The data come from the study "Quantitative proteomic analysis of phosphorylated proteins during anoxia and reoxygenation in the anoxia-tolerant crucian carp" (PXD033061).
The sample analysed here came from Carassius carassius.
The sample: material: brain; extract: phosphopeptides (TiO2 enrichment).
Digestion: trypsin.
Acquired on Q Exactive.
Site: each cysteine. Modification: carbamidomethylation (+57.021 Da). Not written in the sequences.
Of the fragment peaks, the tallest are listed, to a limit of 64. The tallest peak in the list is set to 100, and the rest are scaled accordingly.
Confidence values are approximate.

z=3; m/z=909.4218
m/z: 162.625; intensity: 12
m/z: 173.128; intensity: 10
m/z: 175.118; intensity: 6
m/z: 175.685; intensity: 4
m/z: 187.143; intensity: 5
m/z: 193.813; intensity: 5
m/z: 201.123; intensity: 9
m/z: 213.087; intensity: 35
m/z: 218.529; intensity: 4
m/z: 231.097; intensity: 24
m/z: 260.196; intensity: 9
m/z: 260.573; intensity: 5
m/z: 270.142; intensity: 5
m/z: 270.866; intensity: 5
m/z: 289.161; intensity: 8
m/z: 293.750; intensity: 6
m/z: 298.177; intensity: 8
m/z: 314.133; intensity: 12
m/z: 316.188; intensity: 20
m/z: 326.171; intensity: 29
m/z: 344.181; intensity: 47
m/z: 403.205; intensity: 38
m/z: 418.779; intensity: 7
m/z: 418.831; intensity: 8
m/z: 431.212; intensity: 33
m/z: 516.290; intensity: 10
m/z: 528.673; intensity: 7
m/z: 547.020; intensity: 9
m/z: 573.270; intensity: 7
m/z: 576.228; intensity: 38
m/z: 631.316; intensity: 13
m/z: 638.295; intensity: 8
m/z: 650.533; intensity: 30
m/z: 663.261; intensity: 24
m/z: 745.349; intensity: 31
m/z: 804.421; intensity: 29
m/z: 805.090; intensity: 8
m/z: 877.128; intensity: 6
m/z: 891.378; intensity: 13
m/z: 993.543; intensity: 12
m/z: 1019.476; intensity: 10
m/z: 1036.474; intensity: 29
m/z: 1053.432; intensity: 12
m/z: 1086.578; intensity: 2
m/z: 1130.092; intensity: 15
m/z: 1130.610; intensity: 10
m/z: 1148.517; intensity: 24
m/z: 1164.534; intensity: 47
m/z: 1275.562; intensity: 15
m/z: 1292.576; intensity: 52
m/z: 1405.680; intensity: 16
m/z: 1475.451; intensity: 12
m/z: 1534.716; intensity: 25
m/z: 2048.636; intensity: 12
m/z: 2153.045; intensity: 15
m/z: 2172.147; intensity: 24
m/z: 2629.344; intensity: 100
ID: (ac)-STISPTDFDSVEIQQQYNDINNR (0.50); else (ac)-STLSPTDFDSVEIQQQYNDINNR (0.50)
Neutral mass: 2725.244 Da
What each peak is (first sequence):
m/z 175.118: y1
m/z 289.161: y2
m/z 403.205: y3
m/z 516.290: y4
m/z 631.316: y5
m/z 745.349: y6
m/z 1036.474: y8
m/z 1164.534: y9
m/z 1292.576: y10
m/z 1405.680: y11
m/z 1534.716: y12
m/z 1148.517: y19²⁺
m/z 231.097: b2
m/z 344.181: b3
m/z 431.212: b4
m/z 891.378: y7-NH3
m/z 1275.562: y10-NH3
m/z 638.295: y10-NH3²⁺
m/z 213.087: b2-H2O
m/z 326.171: b3-H2O
m/z 316.188: a3
m/z 173.128: int(IS-CO)
m/z 201.123: int(IS)
m/z 298.177: int(ISP)
m/z 314.133: int(PTD)
m/z 576.228: int(PTDFD)
m/z 663.261: int(PTDFDS)